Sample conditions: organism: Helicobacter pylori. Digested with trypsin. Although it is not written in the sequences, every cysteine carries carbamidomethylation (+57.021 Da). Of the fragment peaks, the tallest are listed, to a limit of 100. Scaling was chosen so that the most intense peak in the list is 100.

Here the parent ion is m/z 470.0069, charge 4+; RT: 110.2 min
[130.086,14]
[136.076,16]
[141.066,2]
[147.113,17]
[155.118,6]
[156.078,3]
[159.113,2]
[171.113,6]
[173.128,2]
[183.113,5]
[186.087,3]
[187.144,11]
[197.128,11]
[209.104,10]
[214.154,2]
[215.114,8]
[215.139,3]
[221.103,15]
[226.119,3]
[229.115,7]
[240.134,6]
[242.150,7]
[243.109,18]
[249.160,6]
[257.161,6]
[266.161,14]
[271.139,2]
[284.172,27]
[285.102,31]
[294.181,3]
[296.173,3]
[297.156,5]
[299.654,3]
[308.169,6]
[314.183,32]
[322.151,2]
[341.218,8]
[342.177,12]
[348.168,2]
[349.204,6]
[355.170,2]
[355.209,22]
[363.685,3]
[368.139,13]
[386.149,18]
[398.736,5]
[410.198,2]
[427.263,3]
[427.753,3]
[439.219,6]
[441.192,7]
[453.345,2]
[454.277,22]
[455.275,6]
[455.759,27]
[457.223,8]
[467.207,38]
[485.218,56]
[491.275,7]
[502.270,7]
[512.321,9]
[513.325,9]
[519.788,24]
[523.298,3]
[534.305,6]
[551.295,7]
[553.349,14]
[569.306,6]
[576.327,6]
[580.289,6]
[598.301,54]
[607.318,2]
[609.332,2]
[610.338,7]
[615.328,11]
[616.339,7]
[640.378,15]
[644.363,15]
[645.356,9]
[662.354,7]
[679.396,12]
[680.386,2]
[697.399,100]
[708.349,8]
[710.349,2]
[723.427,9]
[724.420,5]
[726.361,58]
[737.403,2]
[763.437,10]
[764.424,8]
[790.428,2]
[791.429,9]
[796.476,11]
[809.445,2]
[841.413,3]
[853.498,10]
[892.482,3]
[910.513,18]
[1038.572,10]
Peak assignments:
y(1) +K: 147.11
y(2) +H: 284.17
y(3) +A: 355.21
y(4) +V: 454.28
y(5) +V: 553.35
y(6) +S: 640.38
y(7) +G: 697.40
y(7)^2: 349.20
y(8)^2 +V: 398.74
y(8)^3: 266.16
y(9) +G: 853.50
y(10) +G: 910.51
y(10)^2: 455.76
y(11)^2 +A: 491.28
y(12) +G: 1038.57
y(12)^2: 519.79
y(13)^2 +I: 576.33
b(2) +M[+15.9949]H: 285.10
b(3) +T: 386.15
b(4) +V: 485.22
b(4)^2: 243.11
b(5) +L: 598.30
b(5)^2: 299.65
b(6) +Q: 726.36
b(6)^2: 363.69
y(1)-NH3: 130.09
b(2)-CH4SO: 221.10
b(3)-CH4SO: 322.15
b(3)-H2O: 368.14
b(4)-H2O: 467.21
b(5)-CH4SO: 534.31
b(5)-H2O: 580.29
b(6)-H2O: 708.35
b(6)-NH3^2: 355.17
a(4): 457.22
IG internal: 171.11
GAG internal: 186.09
AH internal: 209.10
LQ-CO internal: 214.15
LQ internal: 242.15
GGVG internal: 271.14
VAH internal: 308.17
VLQ internal: 341.22
Best hit: M[+15.9949]HTVLQIGAGGVGSVVAHK
Est. probability: 99%
Mods: oxidation on M1
Formula: C81H137N25O24S
Explained intensity: 67%
Residues whose order the peaks leave open: M1-H2